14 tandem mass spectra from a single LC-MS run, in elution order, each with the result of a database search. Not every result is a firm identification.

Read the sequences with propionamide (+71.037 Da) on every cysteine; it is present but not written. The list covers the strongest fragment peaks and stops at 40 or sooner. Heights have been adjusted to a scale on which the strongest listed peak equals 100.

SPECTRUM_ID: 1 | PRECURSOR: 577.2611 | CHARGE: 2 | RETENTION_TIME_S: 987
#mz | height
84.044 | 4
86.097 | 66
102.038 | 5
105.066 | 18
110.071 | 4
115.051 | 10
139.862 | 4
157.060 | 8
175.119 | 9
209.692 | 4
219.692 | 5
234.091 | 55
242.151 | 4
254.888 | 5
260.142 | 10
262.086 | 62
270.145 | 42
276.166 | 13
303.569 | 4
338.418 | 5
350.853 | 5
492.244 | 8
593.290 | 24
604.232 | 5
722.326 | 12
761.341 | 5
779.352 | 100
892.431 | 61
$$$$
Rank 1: SCIGETSETR (99%)
Molecular formula: C44H76N14O20S; Protein match: Complement component C7 (C7, Q29RQ1); Position in protein: 534-543
Peak identities:
- imm E-H2O, 84.04
- imm L/I, 86.10
- y1, 175.12
- a2, 234.09
- b2, 262.09
- y2, 276.17
- y4, 492.24
- y5, 593.29
- y6, 722.33
- y7-H2O, 761.34
- y7, 779.35
- y8, 892.43

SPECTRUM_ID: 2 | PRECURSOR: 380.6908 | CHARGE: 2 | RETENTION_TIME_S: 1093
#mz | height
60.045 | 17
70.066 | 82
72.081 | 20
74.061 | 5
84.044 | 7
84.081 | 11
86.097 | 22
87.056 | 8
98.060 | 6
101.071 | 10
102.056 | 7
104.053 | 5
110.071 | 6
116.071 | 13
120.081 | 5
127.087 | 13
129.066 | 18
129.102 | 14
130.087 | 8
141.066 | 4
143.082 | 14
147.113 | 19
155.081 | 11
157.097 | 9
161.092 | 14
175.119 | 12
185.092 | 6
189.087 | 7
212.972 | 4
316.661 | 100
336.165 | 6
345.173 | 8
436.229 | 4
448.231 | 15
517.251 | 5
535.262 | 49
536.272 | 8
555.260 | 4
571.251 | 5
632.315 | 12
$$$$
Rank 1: AGPSSWR (98%)
Molecular formula: C33H49N11O10; Protein match: Acyl-coenzyme A diphosphatase NUDT19 (NUDT19, A0A3Q1M899); Position in protein: 7-13
Peak identities:
- imm S, 60.05
- imm P, 70.07
- a2, 101.07
- GP-CO internal, 127.09
- b2, 129.07
- GP internal, 155.08
- PS-CO internal, 157.10
- y1, 175.12
- PS internal, 185.09
- y5++, 316.66
- y6-H2O++, 336.17
- y6++, 345.17
- y3, 448.23
- y4-H2O, 517.25
- y4, 535.26
- y5, 632.32

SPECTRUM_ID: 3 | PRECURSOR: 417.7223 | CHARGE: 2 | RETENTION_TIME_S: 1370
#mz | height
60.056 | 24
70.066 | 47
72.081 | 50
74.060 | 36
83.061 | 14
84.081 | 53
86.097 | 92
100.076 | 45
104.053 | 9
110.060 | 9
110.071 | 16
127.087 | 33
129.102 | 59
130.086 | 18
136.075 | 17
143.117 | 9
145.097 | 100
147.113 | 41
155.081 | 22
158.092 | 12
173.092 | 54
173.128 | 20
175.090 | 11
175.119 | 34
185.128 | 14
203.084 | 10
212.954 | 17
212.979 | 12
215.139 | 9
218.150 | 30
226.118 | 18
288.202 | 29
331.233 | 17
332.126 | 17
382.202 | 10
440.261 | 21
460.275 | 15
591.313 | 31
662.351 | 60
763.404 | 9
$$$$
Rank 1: ATAMEIAK (99%)
Molecular formula: C35H63N9O12S; Protein match: Dehydrogenase/reductase SDR family member 12 (DHRS12, A6QP05); Position in protein: 55-62
Peak identities:
- imm T, 74.06
- imm K-NH3, 84.08
- imm L/I, 86.10
- imm M, 104.05
- y1-H2O, 129.10
- y1-NH3, 130.09
- a2, 145.10
- y1, 147.11
- b2-H2O, 155.08
- b2, 173.09
- AM-CO internal, 175.09
- IA internal, 185.13
- AM internal, 203.08
- y2, 218.15
- b3-H2O, 226.12
- y3, 331.23
- AME internal, 332.13
- y7++, 382.20
- y4, 460.28
- y5, 591.31
- y6, 662.35
- y7, 763.40

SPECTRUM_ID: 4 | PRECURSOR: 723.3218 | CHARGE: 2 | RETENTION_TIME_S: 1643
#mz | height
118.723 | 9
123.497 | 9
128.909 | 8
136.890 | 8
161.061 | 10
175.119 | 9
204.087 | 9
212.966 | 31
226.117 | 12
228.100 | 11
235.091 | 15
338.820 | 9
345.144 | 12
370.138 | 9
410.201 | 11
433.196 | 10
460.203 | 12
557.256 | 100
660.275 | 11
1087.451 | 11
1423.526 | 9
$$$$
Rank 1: TSDINETQPPQSE (90%)
Molecular formula: C58H92N16O27; Protein match: Myosin-10 (MYH10, Q27991); Position in protein: 1964-1976
Peak identities:
- QP internal, 226.12
- y2, 235.09
- y3-H2O, 345.14
- PPQS internal, 410.20
- y4, 460.20
- y5, 557.26
- b6, 660.28

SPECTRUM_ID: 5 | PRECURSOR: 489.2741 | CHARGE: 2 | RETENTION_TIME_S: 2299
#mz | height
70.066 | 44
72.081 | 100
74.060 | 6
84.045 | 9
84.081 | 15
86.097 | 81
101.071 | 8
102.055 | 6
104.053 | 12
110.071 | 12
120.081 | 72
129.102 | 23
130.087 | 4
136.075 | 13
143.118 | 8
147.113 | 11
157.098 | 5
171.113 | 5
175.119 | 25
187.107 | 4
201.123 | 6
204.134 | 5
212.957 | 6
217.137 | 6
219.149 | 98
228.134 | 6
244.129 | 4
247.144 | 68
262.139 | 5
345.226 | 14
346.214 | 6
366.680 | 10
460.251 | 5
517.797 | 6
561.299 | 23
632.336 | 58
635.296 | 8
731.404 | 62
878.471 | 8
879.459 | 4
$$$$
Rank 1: VFVATDAVR (99%)
Molecular formula: C44H72N12O13
Peak identities:
- imm V, 72.08
- imm T, 74.06
- imm F, 120.08
- VA-CO internal, 143.12
- VA internal, 171.11
- y1, 175.12
- a2, 219.15
- b2, 247.14
- y3, 345.23
- b3, 346.21
- y4, 460.25
- y5, 561.30
- y6, 632.34
- y7, 731.40
- y8, 878.47

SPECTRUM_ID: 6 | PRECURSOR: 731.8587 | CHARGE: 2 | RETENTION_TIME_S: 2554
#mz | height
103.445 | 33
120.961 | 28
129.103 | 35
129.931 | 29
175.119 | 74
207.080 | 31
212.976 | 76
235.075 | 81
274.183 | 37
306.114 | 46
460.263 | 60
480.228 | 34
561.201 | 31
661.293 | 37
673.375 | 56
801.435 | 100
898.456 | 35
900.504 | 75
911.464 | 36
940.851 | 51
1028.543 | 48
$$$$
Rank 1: M[Oxidation]SAEQVQNVWVR (99%)
Molecular formula: C62H99N19O20S; Protein match: Secreted phosphoprotein 24 (SPP2, Q27967); Position in protein: 116-127
Peak identities:
- y1, 175.12
- a2, 207.08
- b2, 235.08
- y2, 274.18
- b3, 306.11
- y3, 460.26
- y5, 673.38
- y6, 801.44
- y7, 900.50
- y8, 1028.54

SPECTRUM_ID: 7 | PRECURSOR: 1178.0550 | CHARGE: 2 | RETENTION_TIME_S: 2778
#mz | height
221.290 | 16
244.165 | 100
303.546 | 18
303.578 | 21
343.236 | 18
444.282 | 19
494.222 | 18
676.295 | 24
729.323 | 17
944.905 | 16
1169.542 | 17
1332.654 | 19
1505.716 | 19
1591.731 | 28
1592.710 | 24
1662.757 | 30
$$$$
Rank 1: QTYTQAASGDSDQGSDVSLTVPK (90%)
Molecular formula: C97H155N27O41
Peak identities:
- y2, 244.17
- y3, 343.24
- y4, 444.28
- b4, 494.22
- b6-NH3, 676.30
- p-NH3++, 1169.54
- y13, 1332.65
- y16, 1591.73
- y17, 1662.76

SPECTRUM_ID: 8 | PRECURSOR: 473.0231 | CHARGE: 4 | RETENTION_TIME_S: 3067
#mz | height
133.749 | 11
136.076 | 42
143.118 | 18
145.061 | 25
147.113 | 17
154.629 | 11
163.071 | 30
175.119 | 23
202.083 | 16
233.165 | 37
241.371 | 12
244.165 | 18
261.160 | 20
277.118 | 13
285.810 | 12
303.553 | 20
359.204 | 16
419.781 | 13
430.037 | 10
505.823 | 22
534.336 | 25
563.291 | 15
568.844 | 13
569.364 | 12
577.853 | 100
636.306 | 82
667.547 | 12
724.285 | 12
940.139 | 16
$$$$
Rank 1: RTTYGGVSGTAIRPIALR (90%)
Molecular formula: C82H141N27O24; Protein match: Dihydropyrimidine dehydrogenase [NADP(+)] (DPYD, Q28007); Position in protein: 759-776
Peak identities:
- imm Y, 136.08
- SG internal, 145.06
- y1, 175.12
- b3, 359.20
- y7++, 419.78
- y9++, 505.82
- y10++, 534.34
- y11-H2O++, 568.84
- y11++, 577.85
- b6, 636.31

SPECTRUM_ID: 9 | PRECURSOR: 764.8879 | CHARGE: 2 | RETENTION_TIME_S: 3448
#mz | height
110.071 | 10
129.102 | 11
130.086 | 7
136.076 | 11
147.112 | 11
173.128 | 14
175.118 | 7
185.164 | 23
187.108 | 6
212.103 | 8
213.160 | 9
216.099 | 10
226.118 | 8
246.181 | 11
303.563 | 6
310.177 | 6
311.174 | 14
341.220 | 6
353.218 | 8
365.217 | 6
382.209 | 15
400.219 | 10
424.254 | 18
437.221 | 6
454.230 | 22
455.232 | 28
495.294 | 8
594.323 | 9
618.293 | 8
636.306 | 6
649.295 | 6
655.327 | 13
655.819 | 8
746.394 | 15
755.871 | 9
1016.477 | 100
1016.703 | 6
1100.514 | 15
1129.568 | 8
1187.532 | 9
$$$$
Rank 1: AASVALPGWSPSETR (60%)
Peak identities:
- y1, 175.12
- b3-H2O, 212.10
- b4-H2O, 311.17
- b5-H2O, 382.21
- b5, 400.22
- b6-H2O, 495.29
- p-H2O++, 755.87
- y9, 1016.48
- y10, 1129.57

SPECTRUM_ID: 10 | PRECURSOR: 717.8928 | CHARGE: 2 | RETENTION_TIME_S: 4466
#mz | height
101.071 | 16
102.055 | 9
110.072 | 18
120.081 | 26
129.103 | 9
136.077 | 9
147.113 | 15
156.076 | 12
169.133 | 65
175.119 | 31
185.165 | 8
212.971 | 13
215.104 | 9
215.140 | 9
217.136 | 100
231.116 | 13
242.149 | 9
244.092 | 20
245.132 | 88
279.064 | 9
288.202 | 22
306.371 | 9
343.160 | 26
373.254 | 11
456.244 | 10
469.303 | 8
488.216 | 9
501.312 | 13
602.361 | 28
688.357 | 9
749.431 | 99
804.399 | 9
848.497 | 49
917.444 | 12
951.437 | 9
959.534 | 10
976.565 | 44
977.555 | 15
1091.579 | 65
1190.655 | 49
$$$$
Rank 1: LMVDQVFTQVVR (99%)
Molecular formula: C64H107N17O18S
Peak identities:
- imm Q, 101.07
- imm F, 120.08
- y1, 175.12
- VD internal, 215.10
- a2, 217.14
- MV internal, 231.12
- DQ internal, 244.09
- b2, 245.13
- VDQ internal, 343.16
- y3, 373.25
- y4, 501.31
- y5, 602.36
- y6, 749.43
- y7, 848.50
- b8-NH3, 917.44
- y8-NH3, 959.53
- y8, 976.57
- y9, 1091.58
- y10, 1190.66

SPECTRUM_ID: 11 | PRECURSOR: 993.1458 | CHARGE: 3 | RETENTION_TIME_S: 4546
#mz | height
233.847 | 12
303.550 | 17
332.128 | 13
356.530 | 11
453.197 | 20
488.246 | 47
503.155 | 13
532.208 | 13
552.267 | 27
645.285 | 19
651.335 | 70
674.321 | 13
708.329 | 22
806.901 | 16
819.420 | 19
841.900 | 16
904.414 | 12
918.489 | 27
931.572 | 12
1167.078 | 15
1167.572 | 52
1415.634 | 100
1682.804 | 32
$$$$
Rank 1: EMEALAPPEEVVPAVPTNAQETWPSER (90%)
Molecular formula: C130H201N33O45S
Peak identities:
- MEA internal, 332.13
- PPEE internal, 453.20
- y4, 488.25
- y9++, 552.27
- b6, 645.29
- PPEEVV internal, 651.34
- y5, 674.32
- y12++, 708.33
- y15++, 841.90
- y7, 904.41
- y21++, 1167.08
- y12, 1415.63
- y15, 1682.80

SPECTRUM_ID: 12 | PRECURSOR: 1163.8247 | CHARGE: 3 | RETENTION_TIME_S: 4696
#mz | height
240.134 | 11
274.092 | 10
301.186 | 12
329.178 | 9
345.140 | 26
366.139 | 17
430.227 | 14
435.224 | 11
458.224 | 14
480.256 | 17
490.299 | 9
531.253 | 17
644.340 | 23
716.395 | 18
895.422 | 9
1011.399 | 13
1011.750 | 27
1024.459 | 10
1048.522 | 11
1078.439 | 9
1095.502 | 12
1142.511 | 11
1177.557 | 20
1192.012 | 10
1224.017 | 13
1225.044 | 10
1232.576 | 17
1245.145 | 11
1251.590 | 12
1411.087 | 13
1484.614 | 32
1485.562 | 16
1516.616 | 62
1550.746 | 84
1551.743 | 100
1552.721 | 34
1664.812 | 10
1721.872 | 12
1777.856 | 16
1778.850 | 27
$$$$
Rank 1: LSGAEPDDEEYQEFEEM[Oxidation]LEHAETAQDFASR (90%)
Molecular formula: C147H213N37O60S; Protein match: Vacuole membrane protein 1 (VMP1, Q0VCK9); Position in protein: 214-243
Peak identities:
- b3-H2O, 240.13
- a4, 301.19
- b4, 329.18
- SGAE internal, 345.14
- a5, 430.23
- b5, 458.22
- y4, 480.26
- y8, 895.42
- y9, 1024.46
- y10, 1095.50
- y19++, 1142.51
- y20++, 1224.02
- y11, 1232.58
- y25-CH4SO++, 1484.61
- y25++, 1516.62

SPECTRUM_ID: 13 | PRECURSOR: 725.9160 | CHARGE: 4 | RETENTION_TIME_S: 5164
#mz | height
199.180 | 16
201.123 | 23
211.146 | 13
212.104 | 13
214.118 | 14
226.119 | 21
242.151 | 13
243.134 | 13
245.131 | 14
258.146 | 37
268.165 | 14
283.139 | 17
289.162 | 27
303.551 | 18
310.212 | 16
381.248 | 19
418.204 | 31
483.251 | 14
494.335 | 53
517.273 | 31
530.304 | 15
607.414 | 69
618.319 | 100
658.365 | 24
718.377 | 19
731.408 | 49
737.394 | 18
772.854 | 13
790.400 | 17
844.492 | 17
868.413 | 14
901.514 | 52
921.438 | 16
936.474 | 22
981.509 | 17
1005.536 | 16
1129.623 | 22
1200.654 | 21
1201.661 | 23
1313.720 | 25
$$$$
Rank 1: APVIIIPQSSVSPNAIIADLGLITVENR (99%)
Molecular formula: C130H222N34O40; Protein match: Vacuolar protein sorting 13 homolog C (VPS13C, E1BPX1); Position in protein: 1761-1788
Peak identities:
- TV internal, 201.12
- IP internal, 211.15
- PN internal, 212.10
- PQ internal, 226.12
- b3, 268.17
- PNA internal, 283.14
- y2, 289.16
- PVI internal, 310.21
- b4, 381.25
- y3, 418.20
- b5, 494.34
- y4, 517.27
- b6, 607.41
- y5, 618.32
- y6, 731.41
- y7, 844.49
- y8, 901.51
- y10, 1129.62
- y11, 1200.65
- y11 isotope, 1201.66
- y12, 1313.72

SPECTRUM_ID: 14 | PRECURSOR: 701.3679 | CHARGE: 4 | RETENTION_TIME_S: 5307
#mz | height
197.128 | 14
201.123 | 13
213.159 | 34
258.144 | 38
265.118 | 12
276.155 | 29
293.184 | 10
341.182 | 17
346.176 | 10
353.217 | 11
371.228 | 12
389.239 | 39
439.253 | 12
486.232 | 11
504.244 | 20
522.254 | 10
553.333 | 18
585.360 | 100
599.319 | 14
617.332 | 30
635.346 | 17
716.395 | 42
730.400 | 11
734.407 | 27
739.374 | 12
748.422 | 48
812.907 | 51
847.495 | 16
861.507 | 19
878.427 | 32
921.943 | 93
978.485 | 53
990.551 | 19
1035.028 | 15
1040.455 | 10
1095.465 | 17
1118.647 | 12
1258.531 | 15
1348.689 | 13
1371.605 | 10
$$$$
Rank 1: VISAVTYIISMFEDDKELYPVIEK (99%)
Molecular formula: C130H204N26O40S; Protein match: Glutamyl aminopeptidase (ENPEP, Q32LQ0); Position in protein: 696-719
Peak identities:
- PV internal, 197.13
- IS internal, 201.12
- b2, 213.16
- y2-H2O, 258.14
- TY internal, 265.12
- y2, 276.16
- y5++, 293.18
- b4-H2O, 353.22
- b4, 371.23
- y3, 389.24
- PVIE internal, 439.25
- b6-H2O, 553.33
- y5, 585.36
- b7-H2O, 716.40
- b7, 734.41
- y12++, 739.37
- y6, 748.42
- y13++, 812.91
- b8, 847.50
- y7, 861.51
- y14++, 878.43
- y15++, 921.94
- y16++, 978.49
- y8, 990.55
- y17++, 1035.03
- y9, 1118.65
- y11, 1348.69

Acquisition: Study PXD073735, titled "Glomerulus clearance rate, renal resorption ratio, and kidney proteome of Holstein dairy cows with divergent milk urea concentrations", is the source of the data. The sample was prepared from Bos taurus. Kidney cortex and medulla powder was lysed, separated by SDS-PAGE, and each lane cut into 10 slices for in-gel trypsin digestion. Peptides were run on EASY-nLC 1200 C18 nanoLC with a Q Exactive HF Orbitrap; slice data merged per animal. Sample details: strain: German Holstein; material: kidney cortex and medulla; medium: total mixed ration, 15% crude protein. The peptides result from digestion with trypsin. Measurements were performed with Q Exactive HF as the instrument.